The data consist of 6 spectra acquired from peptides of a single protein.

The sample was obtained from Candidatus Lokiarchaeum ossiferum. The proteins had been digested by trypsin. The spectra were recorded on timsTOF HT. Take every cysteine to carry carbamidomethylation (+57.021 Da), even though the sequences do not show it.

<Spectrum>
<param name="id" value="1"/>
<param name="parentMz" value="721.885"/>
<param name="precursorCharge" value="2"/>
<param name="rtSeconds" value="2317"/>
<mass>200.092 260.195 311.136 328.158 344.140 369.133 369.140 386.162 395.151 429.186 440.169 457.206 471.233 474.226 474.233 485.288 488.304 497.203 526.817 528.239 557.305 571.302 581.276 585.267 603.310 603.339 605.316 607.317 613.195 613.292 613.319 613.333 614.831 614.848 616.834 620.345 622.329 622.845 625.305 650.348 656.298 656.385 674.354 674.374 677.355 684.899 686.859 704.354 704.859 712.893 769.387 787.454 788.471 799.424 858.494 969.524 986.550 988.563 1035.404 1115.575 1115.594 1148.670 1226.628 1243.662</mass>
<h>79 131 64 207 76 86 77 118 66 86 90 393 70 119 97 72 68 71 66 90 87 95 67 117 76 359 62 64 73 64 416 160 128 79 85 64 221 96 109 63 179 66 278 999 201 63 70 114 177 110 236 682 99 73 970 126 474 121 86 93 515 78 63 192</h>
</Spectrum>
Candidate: AQQEQAIADEVLK (99%)
Marked peaks: {"260.195": "y2", "311.136": "b3-NH3", "328.158": "b3", "457.206": "b4", "488.304": "y4", "585.267": "b5", "603.339": "y5", "613.319": "y11-H2O(2+)", "622.329": "y11(2+)", "656.298": "b6", "674.374": "y6", "677.355": "y12-H2O(2+)", "769.387": "b7", "787.454": "y7", "858.494": "y8", "969.524": "y9-NH3", "986.550": "y9", "1115.594": "y10", "1226.628": "y11-NH3", "1243.662": "y11"}

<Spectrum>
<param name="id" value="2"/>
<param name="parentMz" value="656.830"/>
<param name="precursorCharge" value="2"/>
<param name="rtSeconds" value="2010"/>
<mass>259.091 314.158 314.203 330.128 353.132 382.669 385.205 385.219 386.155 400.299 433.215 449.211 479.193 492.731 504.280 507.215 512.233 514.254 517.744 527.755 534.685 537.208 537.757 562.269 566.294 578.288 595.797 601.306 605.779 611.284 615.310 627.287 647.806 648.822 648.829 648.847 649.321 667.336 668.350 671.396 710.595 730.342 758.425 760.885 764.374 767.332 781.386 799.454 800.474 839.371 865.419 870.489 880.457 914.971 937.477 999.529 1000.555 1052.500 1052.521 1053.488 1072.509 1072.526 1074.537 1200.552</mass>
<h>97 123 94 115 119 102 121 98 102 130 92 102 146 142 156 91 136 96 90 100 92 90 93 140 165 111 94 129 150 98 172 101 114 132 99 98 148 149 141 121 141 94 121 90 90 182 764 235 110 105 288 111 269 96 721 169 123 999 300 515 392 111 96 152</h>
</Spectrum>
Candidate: LFDGVNTYQQK (99%)
Marked peaks: {"385.219": "y3-H2O", "433.215": "b4", "517.744": "y9-H2O(2+)", "566.294": "y4", "649.321": "y5-H2O", "667.336": "y5", "730.342": "b7-NH3", "781.386": "y6", "880.457": "y7", "937.477": "y8", "1052.500": "y9"}

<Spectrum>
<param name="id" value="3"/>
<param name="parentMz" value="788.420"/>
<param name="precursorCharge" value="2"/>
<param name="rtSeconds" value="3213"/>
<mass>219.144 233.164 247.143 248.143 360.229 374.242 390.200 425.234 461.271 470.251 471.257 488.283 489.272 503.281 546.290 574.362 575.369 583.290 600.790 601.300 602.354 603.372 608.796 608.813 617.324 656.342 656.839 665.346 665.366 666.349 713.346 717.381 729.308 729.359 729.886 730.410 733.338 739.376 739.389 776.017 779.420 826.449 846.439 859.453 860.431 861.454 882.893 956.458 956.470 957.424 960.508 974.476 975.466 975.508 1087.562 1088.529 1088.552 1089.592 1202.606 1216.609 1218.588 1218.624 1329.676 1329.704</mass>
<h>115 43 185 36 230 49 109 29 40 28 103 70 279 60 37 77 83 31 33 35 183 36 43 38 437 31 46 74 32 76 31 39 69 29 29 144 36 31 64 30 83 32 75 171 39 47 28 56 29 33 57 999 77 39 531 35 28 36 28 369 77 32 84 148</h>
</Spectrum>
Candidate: VFLEIDEIENQVK (99%)
Marked peaks: {"247.143": "b2", "360.229": "b3", "374.242": "y3", "390.200": "internal FLE", "471.257": "b4-H2O", "488.283": "y4", "489.272": "b4", "574.362": "a5", "602.354": "b5", "608.813": "y10(2+)", "617.324": "y5", "656.342": "y11-H2O(2+)", "656.839": "y11-NH3(2+)", "665.346": "y11(2+)", "717.381": "b6", "729.886": "y12-H2O(2+)", "730.410": "y6", "779.420": "precursor-H2O(2+)", "859.453": "y7", "956.470": "y8-H2O", "974.476": "y8", "1087.562": "y9", "1088.552": "b9", "1202.606": "b10", "1216.609": "y10", "1329.676": "y11"}

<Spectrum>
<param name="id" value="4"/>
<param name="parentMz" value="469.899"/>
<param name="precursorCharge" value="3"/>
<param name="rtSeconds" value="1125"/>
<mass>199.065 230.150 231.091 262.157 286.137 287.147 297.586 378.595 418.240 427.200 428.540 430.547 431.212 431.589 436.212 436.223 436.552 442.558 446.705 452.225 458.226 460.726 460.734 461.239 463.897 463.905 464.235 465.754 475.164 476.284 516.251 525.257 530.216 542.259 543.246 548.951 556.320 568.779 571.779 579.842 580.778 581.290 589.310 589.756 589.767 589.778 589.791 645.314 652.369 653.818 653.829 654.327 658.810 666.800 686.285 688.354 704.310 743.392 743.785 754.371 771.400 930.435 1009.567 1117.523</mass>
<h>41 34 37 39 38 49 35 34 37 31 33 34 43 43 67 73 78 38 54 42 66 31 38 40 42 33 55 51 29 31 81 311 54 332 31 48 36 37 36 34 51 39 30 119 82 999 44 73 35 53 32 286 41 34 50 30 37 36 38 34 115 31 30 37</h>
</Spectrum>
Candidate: TKEESEMLERR (99%)
Marked peaks: {"230.150": "b2", "436.223": "y10(3+)", "452.225": "y7-NH3(2+)", "460.734": "y7(2+)", "461.239": "y7(2+) iso1", "463.897": "precursor-H2O(3+)", "464.235": "precursor-H2O(3+) iso1", "475.164": "internal EESE", "516.251": "y8-H2O(2+)", "525.257": "y8(2+)", "556.320": "y4-NH3", "580.778": "y9-H2O(2+)", "589.778": "y9(2+)", "645.314": "y10-NH3(2+)", "653.829": "y10(2+)", "704.310": "b6"}

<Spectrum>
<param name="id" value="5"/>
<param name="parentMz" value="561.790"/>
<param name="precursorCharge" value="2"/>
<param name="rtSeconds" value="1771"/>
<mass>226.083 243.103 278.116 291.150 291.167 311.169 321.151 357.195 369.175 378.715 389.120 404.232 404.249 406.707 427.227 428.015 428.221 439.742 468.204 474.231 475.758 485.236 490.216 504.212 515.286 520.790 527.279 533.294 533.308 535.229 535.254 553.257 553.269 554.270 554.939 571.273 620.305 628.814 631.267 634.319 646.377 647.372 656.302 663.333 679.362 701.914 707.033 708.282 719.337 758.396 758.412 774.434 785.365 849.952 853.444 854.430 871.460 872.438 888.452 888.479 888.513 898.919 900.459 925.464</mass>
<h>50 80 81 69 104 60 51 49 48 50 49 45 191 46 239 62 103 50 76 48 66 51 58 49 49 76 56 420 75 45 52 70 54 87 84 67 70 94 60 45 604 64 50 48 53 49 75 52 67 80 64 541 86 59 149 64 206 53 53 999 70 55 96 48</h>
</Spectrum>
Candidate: AYNQLEIGSK (99%)
Marked peaks: {"278.116": "internal YN", "291.167": "y3", "321.151": "a3", "378.715": "y7-H2O(2+)", "404.249": "y4", "485.236": "internal NQLE", "515.286": "y5-H2O", "533.294": "y5", "646.377": "y6", "719.337": "b6", "774.434": "y7", "871.460": "y8-NH3", "888.479": "y8"}

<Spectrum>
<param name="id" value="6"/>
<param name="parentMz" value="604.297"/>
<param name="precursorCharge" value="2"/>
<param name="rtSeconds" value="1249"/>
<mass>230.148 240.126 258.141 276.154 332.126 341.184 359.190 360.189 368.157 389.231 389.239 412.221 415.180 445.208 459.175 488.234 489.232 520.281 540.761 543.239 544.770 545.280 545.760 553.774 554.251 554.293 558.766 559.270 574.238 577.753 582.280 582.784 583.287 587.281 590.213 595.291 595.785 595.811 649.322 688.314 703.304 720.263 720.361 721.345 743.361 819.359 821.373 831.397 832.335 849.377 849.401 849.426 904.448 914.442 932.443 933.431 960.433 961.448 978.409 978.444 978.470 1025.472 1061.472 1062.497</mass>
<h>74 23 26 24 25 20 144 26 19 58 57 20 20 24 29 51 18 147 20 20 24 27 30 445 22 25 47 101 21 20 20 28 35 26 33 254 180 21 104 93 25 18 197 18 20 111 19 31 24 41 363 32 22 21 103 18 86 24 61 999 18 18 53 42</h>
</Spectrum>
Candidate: TKEEAEMLEK (99%)
Marked peaks: {"230.148": "b2", "258.141": "y2-H2O", "276.154": "y2", "332.126": "internal AEM", "341.184": "b3-H2O", "359.190": "b3", "389.239": "y3", "445.208": "internal AEML", "459.175": "internal EEAE", "488.234": "b4", "520.281": "y4", "544.770": "y9-H2O(2+)", "553.774": "y9(2+)", "559.270": "b5", "595.291": "precursor-H2O(2+)", "595.785": "precursor-NH3(2+)", "649.322": "y5", "688.314": "b6", "720.361": "y6", "819.359": "b7", "831.397": "y7-H2O", "849.401": "y7", "904.448": "a8", "914.442": "b8-H2O", "932.443": "b8", "960.433": "y8-H2O", "978.444": "y8", "1061.472": "b9"}

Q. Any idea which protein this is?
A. Tetratricopeptide repeat protein (NEF87_004034, A0ABY6HYW2).